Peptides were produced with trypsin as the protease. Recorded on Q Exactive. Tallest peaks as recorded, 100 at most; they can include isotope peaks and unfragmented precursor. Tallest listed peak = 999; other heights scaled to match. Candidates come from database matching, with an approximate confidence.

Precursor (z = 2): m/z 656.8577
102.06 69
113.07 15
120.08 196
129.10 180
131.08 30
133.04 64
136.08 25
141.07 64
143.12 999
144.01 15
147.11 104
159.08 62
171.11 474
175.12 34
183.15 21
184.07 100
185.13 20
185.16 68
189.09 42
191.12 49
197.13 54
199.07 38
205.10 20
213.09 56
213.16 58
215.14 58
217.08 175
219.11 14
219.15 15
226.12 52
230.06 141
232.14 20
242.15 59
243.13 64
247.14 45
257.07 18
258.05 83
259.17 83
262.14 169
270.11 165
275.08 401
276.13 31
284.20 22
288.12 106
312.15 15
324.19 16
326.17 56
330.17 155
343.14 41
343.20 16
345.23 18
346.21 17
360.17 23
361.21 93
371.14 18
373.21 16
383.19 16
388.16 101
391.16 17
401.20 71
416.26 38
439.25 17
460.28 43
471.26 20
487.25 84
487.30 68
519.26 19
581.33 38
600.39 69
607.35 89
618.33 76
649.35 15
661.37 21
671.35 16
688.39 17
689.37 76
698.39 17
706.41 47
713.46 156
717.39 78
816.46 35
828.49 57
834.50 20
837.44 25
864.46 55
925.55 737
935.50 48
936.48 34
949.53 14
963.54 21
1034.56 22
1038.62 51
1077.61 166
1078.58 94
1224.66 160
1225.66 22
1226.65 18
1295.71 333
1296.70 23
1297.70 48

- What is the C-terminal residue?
  Arginine (R)

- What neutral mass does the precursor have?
  A neutral mass of 1311.701 Da follows from (m/z − 1.00728) × 2.

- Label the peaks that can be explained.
  y1 +R at 175.12 | y2 +G at 232.14 | y3 +I at 345.23 | y4 +A at 416.26 | y5 +A at 487.30 | y6 +L at 600.39 | y7 +I at 713.46 | y8 +D at 828.49 | y9 +P at 925.55 | y10 +L at 1038.62 | b2 +C[Carbamidomethyl]N at 275.08 | b3 +L at 388.16 | b2-H2O at 257.07 | b2-NH3 at 258.05 | b3-NH3 at 371.14 | a1 at 133.04 | a3 at 360.17 | int. LPD at 326.17 | int. LPDI at 439.25 | int. PDILAA at 581.33

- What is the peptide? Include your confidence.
  C[Carbamidomethyl]NLPDILAAIGR
Posterior probability: 99%
Another precursor seems to contribute: GLASELVAFGADKVFVVDK (3+), giving y1 at 147.11 | b2 at 171.11 | b3 at 242.15 | y2 at 262.14 | y3 at 361.21 | y4 at 460.28 | y5 at 607.35 | y6 at 706.41 | y7 at 834.50 | y11 at 1224.66 | y12 at 1295.71